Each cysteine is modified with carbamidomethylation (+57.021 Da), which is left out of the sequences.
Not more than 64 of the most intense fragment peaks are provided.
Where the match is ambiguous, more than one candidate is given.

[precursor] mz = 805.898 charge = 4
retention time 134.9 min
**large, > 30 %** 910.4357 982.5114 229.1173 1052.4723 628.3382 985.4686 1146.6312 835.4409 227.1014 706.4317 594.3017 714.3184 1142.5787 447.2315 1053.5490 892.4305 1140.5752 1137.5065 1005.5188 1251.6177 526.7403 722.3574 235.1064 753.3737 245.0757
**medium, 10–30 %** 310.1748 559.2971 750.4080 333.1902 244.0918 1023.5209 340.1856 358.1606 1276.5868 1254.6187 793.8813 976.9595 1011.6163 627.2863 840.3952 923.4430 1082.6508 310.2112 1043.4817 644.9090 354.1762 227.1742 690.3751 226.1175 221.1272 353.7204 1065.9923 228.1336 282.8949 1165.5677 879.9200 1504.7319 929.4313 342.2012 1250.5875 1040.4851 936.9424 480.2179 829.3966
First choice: DQVHFSPVILDPNTANGCLHLSDDLTSVR
Estimated confidence: 99%
PTMs: only the fixed ones; Chemical formula: C138H218N40O47S; Bonds covered: 16 of 28; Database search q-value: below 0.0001; Protein match: Nuclear factor 7, brain-like (LOC115595916, A0A671XLX3); Protein positions: 298-326; Neutral mass: 3219.563 Da
Annotated peaks:
244.0918,b2
310.2112,PVI internal
342.2012,ILD internal
480.2179,b4
627.2863,b5
628.3382,y11(2+)
690.3751,y6
714.3184,b6
793.8813,y14(2+)
829.3966,y15(2+)
879.9200,y16(2+)
892.4305,y8
910.4357,b8
936.9424,y17(2+)
976.9595,y18-17(2+)
985.4686,y18(2+)
1005.5188,y9
1023.5209,b9
1142.5787,y10
1251.6177,b11

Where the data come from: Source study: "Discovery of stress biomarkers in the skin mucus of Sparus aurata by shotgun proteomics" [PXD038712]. The sample was prepared from Sparus aurata. Cleavage enzyme: trypsin. Mass spectrometer: Q Exactive.